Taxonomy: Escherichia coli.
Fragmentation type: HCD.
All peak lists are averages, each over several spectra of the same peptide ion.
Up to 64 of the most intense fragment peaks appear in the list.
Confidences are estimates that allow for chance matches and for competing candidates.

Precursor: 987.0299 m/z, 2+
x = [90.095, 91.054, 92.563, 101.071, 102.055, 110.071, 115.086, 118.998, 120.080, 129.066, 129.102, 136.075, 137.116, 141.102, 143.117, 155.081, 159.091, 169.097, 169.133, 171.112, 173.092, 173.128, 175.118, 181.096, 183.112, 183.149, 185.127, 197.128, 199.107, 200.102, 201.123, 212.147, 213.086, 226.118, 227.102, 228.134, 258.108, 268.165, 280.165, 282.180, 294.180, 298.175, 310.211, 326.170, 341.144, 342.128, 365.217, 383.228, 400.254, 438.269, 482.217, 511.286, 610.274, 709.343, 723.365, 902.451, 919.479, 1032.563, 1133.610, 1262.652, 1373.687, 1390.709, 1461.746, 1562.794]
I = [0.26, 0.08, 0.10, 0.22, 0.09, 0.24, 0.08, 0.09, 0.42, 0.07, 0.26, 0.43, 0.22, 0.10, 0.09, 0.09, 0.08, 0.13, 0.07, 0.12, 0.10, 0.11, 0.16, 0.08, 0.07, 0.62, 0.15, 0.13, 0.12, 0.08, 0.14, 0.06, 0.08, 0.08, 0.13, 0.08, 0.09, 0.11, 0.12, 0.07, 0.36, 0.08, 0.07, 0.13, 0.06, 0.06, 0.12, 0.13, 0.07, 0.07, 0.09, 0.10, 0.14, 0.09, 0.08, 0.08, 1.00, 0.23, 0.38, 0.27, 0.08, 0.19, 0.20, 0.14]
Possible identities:
1) VTPLTAQETLPLVQCFGR: 99%
Intensity explained: 46%
Cleavages seen: 13 of 17
From protein: Molybdopterin molybdenumtransferase (moeA, P12281)
Order not fixed by the main ion series: V1-T2, P11-L12, C15-G17
Assigned peaks: 101.071 [imm(Q)], 102.055 [imm(E)], 120.080 [imm(F)], 173.128 [a_2], 175.118 [y_1], 183.112 [b_2-H2O], 201.123 [b_2], 280.165 [b_3-H2O], 298.175 [b_3], 310.211 [int PLV], 383.228 [int PLTA], 438.269 [int PLVQ], 482.217 [y_4], 511.286 [int PLTAQ], 610.274 [y_5], 709.343 [y_6], 902.451 [y_8-NH3], 919.479 [y_8], 1032.563 [y_9], 1133.610 [y_10], 1262.652 [y_11], 1373.687 [y_12-NH3], 1390.709 [y_12], 1461.746 [y_13], 1562.794 [y_14]